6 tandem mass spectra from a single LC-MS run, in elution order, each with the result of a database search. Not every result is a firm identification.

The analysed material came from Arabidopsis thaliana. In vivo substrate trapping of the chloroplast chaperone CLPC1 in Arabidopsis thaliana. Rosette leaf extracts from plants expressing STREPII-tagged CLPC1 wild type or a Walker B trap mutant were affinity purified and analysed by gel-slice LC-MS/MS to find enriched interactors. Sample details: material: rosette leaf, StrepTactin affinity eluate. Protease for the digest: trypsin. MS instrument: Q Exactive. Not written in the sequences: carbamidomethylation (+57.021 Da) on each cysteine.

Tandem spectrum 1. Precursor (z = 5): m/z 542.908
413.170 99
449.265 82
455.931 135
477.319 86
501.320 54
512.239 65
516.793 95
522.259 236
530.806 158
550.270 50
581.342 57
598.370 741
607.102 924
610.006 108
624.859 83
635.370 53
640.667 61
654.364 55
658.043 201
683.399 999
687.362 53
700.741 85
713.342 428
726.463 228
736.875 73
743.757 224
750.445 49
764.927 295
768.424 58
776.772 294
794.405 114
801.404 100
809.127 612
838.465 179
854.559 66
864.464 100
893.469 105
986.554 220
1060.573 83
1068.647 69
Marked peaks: 501.320 y4 | 598.370 y5 | 726.463 y6 | 854.559 y7 | 477.319 y8^2 | 1068.647 y9 | 683.399 y12^2 | 455.931 y12^3 | 764.927 y13^2 | 838.465 y14^2 | 986.554 y17^2 | 658.043 y17^3 | 700.741 y18^3 | 743.757 y19^3 | 776.772 y20^3 | 809.127 y21^3 | 581.342 y5-17 | 413.170 PAED internal | 512.239 PAEDV internal
Candidate sequences: {"VDAPVEKPAKFYPAEDVKKPLVNR": "99%"}
Cleavages seen: 14 of 23; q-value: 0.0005; Residues whose order the peaks leave open: V1-A3, P8-K10, P13-E15, L21-R24

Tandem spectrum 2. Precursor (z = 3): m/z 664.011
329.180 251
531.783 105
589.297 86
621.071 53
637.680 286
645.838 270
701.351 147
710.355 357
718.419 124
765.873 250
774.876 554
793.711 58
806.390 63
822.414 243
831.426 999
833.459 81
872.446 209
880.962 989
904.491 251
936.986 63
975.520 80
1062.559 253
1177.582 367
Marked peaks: 718.419 y6 | 833.459 y7 | 904.491 y8 | 975.520 y9 | 1062.559 y10 | 531.783 y10^2 | 1177.582 y11 | 589.297 y11^2 | 645.838 y12^2 | 710.355 y13^2 | 774.876 y14^2 | 831.426 y15^2 | 880.962 y16^2 | 329.180 b3 | 701.351 y13-18^2 | 765.873 y14-18^2 | 822.414 y15-18^2 | 872.446 y16-17^2
Candidate sequences: {"TQVLEELDSAADSKKNNK": "99%"}
Cleavages seen: 11 of 17; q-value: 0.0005; Residues whose order the peaks leave open: T1-Q2, S13-K18

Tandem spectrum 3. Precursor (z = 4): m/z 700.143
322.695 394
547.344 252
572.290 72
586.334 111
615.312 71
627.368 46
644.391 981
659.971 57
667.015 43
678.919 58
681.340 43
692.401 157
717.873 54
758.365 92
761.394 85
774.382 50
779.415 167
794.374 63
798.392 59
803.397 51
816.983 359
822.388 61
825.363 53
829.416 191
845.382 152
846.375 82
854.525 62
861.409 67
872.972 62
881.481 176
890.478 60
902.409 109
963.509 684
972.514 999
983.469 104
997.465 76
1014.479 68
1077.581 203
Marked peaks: 547.344 y4 | 644.391 y5 | 322.695 y5^2 | 854.525 y7 | 816.983 y14^2 | 761.394 b7 | 972.514 b17^2 | 1077.581 b19^2 | 627.368 y5-17 | 963.509 b17-18^2
Candidate sequences: {"[Gln->pyro-Glu]-QAPPKQQLYQPFRPPPSPIPPKFR": "60%"}

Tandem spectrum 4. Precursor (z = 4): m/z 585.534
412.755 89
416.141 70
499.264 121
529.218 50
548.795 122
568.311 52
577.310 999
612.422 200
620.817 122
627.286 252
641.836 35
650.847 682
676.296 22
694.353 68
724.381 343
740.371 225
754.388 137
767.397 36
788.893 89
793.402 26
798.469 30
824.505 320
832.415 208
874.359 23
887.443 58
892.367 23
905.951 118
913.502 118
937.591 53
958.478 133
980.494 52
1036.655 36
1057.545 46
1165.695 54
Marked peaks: 754.388 y8 | 499.264 y10^2 | 548.795 y11^2 | 577.310 y12^2 | 650.847 y13^2 | 724.381 y14^2 | 788.893 y15^2 | 832.415 y16^2 | 905.951 y17^2 | 416.141 b4 | 529.218 b5 | 676.296 b6 | 892.367 b8 | 980.494 y10-17 | 568.311 y12-18^2 | 641.836 y13-18^2 | 874.359 b8-18
Candidate sequences: {"NADDIFSEFFGVSRPSGPSGPR": "90%"}
Cleavages seen: 10 of 21; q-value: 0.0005; Residues whose order the peaks leave open: N1-D4, S13-R14, P15-R22

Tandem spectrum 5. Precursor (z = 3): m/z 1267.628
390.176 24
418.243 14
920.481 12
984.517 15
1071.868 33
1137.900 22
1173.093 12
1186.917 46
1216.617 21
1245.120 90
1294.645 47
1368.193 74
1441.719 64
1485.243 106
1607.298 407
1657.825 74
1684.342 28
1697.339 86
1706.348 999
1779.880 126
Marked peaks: 418.243 y4 | 920.481 y16^2 | 984.517 y18^2 | 1173.093 y21^2 | 1216.617 y22^2 | 1245.120 y23^2 | 1294.645 y24^2 | 1368.193 y25^2 | 1441.719 y26^2 | 1485.243 y27^2 | 1607.298 y29^2 | 1657.825 y30^2 | 1706.348 y31^2 | 1137.900 y31^3 | 1779.880 y32^2 | 390.176 b3 | 1697.339 y31-18^2
Candidate sequences: {"NQFPTPFSFFVGSTFEGAPREQQALLELEDTAAR": "90%"}
Cleavages seen: 14 of 33; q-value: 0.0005; Residues whose order the peaks leave open: N1-Q2, P6-F7, T14-E16, G17-A18, P19-D30, T31-R34

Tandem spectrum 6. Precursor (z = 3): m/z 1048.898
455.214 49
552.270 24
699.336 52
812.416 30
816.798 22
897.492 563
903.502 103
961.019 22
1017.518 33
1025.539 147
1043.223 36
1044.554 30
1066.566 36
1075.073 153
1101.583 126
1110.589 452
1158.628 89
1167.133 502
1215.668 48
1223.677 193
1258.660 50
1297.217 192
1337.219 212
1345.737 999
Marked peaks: 903.502 y17^2 | 961.019 y18^2 | 1025.539 y19^2 | 1075.073 y20^2 | 1110.589 y21^2 | 1167.133 y22^2 | 1223.677 y23^2 | 1297.217 y24^2 | 1345.737 y25^2 | 455.214 b4 | 552.270 b5 | 699.336 b6 | 812.416 b7 | 1066.566 y20-17^2 | 1101.583 y21-18^2 | 1158.628 y22-17^2 | 1337.219 y25-17^2 | 1043.223 parent-17^3
Candidate sequences: {"[Gln->pyro-Glu]-QTELPFLLAVEDVFSITGRGTVATGRVER": "90%"}
Cleavages seen: 9 of 28; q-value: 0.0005; Residues whose order the peaks leave open: Q1-L4, V13-R29